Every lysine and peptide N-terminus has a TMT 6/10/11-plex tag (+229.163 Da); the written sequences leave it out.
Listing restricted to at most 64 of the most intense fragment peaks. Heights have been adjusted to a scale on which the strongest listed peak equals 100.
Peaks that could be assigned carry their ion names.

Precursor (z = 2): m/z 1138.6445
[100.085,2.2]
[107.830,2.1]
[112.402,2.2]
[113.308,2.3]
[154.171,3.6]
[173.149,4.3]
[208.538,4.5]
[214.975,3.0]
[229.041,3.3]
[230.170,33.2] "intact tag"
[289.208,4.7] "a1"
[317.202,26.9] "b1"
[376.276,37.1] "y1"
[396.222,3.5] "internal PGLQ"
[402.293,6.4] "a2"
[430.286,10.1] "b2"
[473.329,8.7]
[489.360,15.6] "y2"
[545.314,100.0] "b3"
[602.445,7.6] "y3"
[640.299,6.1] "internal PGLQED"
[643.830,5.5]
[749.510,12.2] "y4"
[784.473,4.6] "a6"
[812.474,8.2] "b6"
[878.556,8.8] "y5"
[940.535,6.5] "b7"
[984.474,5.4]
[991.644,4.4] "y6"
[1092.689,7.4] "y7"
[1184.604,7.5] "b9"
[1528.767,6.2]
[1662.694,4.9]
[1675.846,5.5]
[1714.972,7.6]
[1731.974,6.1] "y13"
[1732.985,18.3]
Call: SIDPGLQEDTLEFLIK
Assignment confidence: very high, 99%
Modifications: only the fixed ones
Molecular formula: C98[13C]8H172N20[15N]2O32
Bonds covered: 12 of 15
Protein: Condensin complex subunit 1 (NCAPD2, A0A8P0PHH9)
Residues the ladder does not order: P4-L6, E8-D9

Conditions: The sample originates from Canis lupus familiaris. Time-resolved APEX2 proximity proteomics of ZO-1 in MDCK-II cells after a calcium switch, to follow how tight junction composition changes during belt assembly. Samples are compared with the calcium-depleted state (time zero) using TMT10plex labelling. The sample: strain: MDCK-II. Proteins were cut into peptides with trypsin. The measurements were made on Orbitrap Fusion Lumos.